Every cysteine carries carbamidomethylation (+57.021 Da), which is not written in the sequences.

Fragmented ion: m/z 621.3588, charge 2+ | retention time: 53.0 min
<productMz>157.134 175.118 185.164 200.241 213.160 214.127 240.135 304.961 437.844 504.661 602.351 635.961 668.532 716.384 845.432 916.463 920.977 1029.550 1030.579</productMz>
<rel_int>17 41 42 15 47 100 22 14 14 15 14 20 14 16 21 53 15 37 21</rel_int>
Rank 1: VLIAEDEALIR - 0.99
Modified residues: none
Formula: C55H96N14O18
Explained intensity: 48%
Bond coverage: 5 of 10
Taxon: Mycobacterium tuberculosis
Labelled peaks: 175.118: y_1, 716.384: y_6, 845.432: y_7, 916.463: y_8, 1029.550: y_9, 213.160: b_2, 185.164: a_2

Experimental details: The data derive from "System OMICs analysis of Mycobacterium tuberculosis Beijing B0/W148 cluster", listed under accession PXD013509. The sample was sourced from Mycobacterium tuberculosis. Protease: trypsin. Spectra from Q Exactive.